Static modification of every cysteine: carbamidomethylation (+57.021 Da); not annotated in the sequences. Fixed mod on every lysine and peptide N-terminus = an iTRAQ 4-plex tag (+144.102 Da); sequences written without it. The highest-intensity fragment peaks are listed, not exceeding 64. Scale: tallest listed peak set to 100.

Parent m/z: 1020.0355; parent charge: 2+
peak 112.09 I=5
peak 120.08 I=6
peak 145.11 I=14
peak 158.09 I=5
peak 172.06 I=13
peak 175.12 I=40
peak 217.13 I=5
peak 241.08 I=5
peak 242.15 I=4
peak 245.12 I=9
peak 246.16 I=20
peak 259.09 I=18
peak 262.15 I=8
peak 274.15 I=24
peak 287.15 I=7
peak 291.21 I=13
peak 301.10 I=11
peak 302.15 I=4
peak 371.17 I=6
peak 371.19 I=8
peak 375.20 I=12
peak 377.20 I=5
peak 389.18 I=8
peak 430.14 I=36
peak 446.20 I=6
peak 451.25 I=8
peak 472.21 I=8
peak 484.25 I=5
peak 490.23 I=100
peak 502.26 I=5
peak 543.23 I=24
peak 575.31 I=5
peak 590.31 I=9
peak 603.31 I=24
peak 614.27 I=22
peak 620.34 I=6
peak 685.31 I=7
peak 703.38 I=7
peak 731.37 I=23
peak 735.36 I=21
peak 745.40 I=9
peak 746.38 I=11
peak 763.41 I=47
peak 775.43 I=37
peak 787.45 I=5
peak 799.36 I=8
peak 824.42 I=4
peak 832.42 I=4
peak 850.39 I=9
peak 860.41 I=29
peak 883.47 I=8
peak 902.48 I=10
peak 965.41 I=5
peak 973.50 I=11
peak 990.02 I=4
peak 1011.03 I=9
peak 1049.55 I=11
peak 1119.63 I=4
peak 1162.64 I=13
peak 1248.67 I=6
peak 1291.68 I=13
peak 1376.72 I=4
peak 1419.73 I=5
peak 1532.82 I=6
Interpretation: ETDLQELFRPFGSISR
ID confidence: secure, 99%
Modified residues: only the fixed ones
Monoisotopic mass: 2038.0605 Da
Bonds covered: 10 of 15
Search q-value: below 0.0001
Source protein: Eukaryotic translation initiation factor 3 subunit G (Eif3g, Q9Z1D1)
Residues: 252-267
Species: Mus musculus
What each peak is: 112.09 (R-NH3 immonium) | 120.08 (F immonium) | 145.11 (intact tag) | 158.09 (y1-NH3) | 175.12 (y1) | 242.15 (LQ internal) | 245.12 (y2-NH3) | 246.16 (a1) | 262.15 (y2) | 274.15 (b1) | 302.15 (PFG internal) | 371.19 (LQE internal) | 375.20 (b2) | 389.18 (PFGS internal) | 472.21 (b3-H2O) | 490.23 (b3) | 502.26 (y5-NH3) | 575.31 (a4) | 603.31 (b4) | 703.38 (a5) | 731.37 (b5) | 745.40 (y7-H2O) | 746.38 (y7-NH3) | 763.41 (y7) | 775.43 (y13^2+) | 832.42 (a6) | 860.41 (b6) | 883.47 (y15^2+) | 902.48 (y8-NH3) | 973.50 (b7) | 1011.03 (p-H2O^2+) | 1049.55 (y9-NH3) | 1162.64 (y10-NH3) | 1291.68 (y11-NH3) | 1419.73 (y12-NH3) | 1532.82 (y13-NH3)

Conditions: Sample species: Mus musculus. The sample: material: sperm; itraq mix: Cmtm4 knockout and wild type. The enzyme used for digestion was trypsin. What were the spectra measured on? Q Exactive.